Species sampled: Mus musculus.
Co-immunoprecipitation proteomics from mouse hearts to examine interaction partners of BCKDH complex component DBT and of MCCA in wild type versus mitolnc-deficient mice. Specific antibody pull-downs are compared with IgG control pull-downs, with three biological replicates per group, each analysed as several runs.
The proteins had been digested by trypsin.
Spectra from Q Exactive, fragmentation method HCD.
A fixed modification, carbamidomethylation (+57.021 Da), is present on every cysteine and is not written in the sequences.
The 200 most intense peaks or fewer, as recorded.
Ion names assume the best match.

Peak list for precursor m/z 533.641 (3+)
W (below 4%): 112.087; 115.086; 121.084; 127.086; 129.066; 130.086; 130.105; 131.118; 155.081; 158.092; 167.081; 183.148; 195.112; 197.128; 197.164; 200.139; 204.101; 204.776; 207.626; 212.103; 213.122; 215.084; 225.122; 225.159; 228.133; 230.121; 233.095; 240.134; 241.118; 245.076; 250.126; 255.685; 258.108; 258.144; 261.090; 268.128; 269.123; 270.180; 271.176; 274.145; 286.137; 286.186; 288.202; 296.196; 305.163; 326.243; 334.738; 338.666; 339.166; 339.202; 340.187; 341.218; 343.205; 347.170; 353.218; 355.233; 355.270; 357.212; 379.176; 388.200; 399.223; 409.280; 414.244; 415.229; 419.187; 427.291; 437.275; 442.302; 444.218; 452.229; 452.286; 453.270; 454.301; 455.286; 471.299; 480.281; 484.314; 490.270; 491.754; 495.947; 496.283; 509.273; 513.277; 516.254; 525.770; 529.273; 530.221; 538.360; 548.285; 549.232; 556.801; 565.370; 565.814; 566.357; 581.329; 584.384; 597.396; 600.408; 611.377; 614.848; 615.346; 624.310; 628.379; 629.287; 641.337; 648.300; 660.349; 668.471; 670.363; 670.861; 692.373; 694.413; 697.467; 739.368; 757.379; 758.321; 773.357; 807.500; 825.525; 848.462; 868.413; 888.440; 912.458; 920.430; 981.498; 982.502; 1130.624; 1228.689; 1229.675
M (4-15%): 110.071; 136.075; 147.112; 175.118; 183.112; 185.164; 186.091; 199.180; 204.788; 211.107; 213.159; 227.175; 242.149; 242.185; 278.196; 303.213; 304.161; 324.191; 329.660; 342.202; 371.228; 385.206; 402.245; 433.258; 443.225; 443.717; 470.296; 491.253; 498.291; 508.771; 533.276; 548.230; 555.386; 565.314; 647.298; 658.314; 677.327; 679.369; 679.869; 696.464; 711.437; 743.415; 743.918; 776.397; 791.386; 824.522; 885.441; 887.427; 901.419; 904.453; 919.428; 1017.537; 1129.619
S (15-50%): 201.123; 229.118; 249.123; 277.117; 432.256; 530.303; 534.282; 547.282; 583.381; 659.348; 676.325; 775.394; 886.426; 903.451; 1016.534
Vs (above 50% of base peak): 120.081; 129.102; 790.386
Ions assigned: 112.087 is immonium R-NH3, 129.102 is y1-H2O, 130.086 is y1-NH3, 130.105 is y1-H2O iso1, 147.112 is y1, 207.626 is y3-H2O^2+, 225.159 is b2-NH3, 242.185 is b2, 274.145 is y4^2+, 286.186 is y2-NH3, 303.213 is y2, 324.191 is internal EVL-H2O, 326.243 is internal VLL, 329.660 is y5-H2O^2+, 338.666 is y5^2+, 339.202 is internal KEV-H2O, 341.218 is internal LQV, 342.202 is internal EVL, 343.205 is internal EVL iso1, 353.218 is b3-H2O, 355.233 is internal LLQ, 357.212 is internal KEV, 371.228 is b3, 388.200 is y6^2+, 414.244 is y3-H2O, 415.229 is y3-NH3, 432.256 is y3, 433.258 is y3 iso1, 442.302 is a4, 443.225 is y7-H2O^2+, 443.717 is y7-NH3^2+, 444.218 is y7-NH3^2+ iso1, 452.229 is y7^2+, 452.286 is b4-H2O, 453.270 is b4-NH3, 454.301 is internal VLLQ, 455.286 is internal EVLL, 470.296 is b4, 471.299 is b4 iso1, 495.947 is y12^3+, 496.283 is y12^3+ iso1, 508.771 is y8^2+, 509.273 is y8^2+ iso1, 529.273 is y4-H2O, 530.221 is internal EDER, 547.282 is y4, 548.285 is y4 iso1, 555.386 is a5, 556.801 is y9-NH3^2+, 565.314 is y9^2+, 565.370 is b5-H2O, 565.814 is y9^2+ iso1, 566.357 is b5-NH3, 583.381 is b5, 584.384 is b5 iso1, 614.848 is y10^2+, 615.346 is y10^2+ iso1, 658.314 is y5-H2O, 668.471 is a6, 670.363 is y11-H2O^2+, 670.861 is y11-H2O^2+ iso1, 676.325 is y5, 677.327 is y5 iso1, 679.369 is y11^2+, 679.869 is y11^2+ iso1, 696.464 is b6, 697.467 is b6 iso1, 743.415 is y12^2+, 743.918 is y12^2+ iso1, 757.379 is y6-H2O, 775.394 is y6, 776.397 is y6 iso1, 807.500 is b7-NH3, 824.522 is b7, 825.525 is b7 iso1, 885.441 is y7-H2O, 886.426 is y7-NH3, 887.427 is y7-NH3 iso1, 903.451 is y7, 904.453 is y7 iso1, 1016.534 is y8, 1017.537 is y8 iso1, 1129.619 is y9, 1130.624 is y9 iso1, 1228.689 is y10
Rank 1: LKEVLLQVEDERK
Assignment confidence: very high, 99%
Molecular formula: C70H123N19O23
Monoisotopic mass: 1597.9039 Da
Backbone bonds with an ion: 12 of 12
Source protein: Myosin-11 (Myh11, O08638)
Position in protein: 1851-1863
Residues the ladder does not order: none